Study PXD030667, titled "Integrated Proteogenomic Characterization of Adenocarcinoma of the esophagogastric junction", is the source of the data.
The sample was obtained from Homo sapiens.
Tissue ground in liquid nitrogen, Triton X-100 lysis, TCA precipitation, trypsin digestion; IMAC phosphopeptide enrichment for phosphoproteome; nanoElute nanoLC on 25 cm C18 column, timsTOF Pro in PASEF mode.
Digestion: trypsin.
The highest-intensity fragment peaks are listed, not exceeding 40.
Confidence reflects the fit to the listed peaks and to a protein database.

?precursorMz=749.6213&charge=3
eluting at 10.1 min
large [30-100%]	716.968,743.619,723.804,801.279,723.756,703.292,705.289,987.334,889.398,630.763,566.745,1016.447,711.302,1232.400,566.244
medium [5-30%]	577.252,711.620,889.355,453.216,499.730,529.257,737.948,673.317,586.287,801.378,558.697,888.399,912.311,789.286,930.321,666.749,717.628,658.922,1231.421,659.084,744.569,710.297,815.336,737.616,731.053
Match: KGDVEGSQSQDEGEGS(ph)GESER
Reliability: 0.80
Runners-up: KGDVEGSQSQDEGEGSGES(ph)ER - 0.20
Protein match: Structural maintenance of chromosomes protein 3 (SMC3, Q9UQE7)
Location: 1059-1079
Taxon: Homo sapiens
What each peak is (first sequence): {"499.730": "b10-18^2", "529.257": "b5", "558.697": "y10^2", "566.244": "b11^2", "566.745": "b11^2+i", "577.252": "y5", "586.287": "b6", "630.763": "b12^2", "673.317": "b7", "703.292": "y7-98", "716.968": "precursor-98^3", "723.756": "y13^2", "723.804": "b14^2", "743.619": "precursor-18^3", "801.279": "y7", "801.378": "b8", "815.336": "b17-98^2", "888.399": "b9", "889.355": "y9-98", "912.311": "y8-18", "930.321": "y8", "987.334": "y9", "1016.447": "b10", "1231.421": "y11"}